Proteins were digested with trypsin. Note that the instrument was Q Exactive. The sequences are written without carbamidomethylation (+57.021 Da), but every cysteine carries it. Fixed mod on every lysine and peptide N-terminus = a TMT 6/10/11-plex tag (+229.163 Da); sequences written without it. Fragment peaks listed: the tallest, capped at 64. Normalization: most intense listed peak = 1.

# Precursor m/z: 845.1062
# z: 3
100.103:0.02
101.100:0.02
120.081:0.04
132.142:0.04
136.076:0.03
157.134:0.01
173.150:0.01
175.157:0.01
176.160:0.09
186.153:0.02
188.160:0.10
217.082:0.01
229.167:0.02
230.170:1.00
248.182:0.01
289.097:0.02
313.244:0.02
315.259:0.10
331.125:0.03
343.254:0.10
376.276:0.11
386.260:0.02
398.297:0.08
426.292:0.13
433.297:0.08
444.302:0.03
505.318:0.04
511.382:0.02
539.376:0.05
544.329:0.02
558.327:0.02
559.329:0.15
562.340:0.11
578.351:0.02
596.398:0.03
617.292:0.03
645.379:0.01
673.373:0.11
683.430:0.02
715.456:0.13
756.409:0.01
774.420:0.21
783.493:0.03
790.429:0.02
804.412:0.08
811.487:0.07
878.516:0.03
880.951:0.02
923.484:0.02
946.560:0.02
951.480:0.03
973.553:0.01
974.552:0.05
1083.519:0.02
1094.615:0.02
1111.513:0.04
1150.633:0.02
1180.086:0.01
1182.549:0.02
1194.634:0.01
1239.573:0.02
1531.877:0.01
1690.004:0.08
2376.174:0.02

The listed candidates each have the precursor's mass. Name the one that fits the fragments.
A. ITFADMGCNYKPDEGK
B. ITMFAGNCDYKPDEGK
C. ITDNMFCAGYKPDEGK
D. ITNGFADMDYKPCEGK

C.

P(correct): 99%
Peaks accounted for: y1+ (376.276), y2+ (433.297), y3+ (562.340), y5+ (774.420), b1+ (343.254), b2+ (444.302), b3+ (559.329), b4+ (673.373), b5+ (804.412), b6+ (951.480), b7+ (1111.513), b8+ (1182.549), b9+ (1239.573), y3-H2O+ (544.329), y5-H2O+ (756.409), b2-H2O+ (426.292), a1+ (315.259), a4+ (645.379), a6+ (923.484), a7+ (1083.519), internal CAG (289.097), internal TDN (331.125), internal GYK (578.351), immonium F (120.081), immonium Y (136.076), intact tag (230.170)